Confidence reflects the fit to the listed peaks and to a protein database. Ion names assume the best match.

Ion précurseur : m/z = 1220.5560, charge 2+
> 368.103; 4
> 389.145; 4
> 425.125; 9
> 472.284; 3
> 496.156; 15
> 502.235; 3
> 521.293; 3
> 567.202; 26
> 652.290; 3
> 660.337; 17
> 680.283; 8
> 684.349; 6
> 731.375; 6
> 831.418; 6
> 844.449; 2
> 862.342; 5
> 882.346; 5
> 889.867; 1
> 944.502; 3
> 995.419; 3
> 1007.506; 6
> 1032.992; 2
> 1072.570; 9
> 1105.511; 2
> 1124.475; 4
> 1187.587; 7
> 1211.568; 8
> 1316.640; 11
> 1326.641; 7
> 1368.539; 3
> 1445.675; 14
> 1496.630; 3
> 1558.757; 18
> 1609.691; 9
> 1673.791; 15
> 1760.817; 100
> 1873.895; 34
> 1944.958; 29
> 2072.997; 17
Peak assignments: y14 (1760.817); y15 (1873.895); y16 (1944.958); b6 (567.202); y12 (1558.757); y18 (2072.997); y13 (1673.791); b5 (496.156); y11 (1445.675); y10 (1316.640); y8 (1072.570); b4 (425.125); b15 (1609.691); b7 (680.283); y9 (1187.587); y6 (831.418); y5 (684.349); b9 (882.346); b3 (368.103); b11 (1124.475); y4 (521.293); a7 (652.290); y7 (944.502); b13 (1368.539); b10 (995.419)
Leading candidate: C[+39.9949]SHGAAISDLEEDQLFYFQAR (more likely than not)

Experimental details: organism=Arabidopsis thaliana. The sample: material: rosette leaf, StrepTactin affinity eluate. Peptides were generated by digestion with trypsin. Recorded on Q Exactive.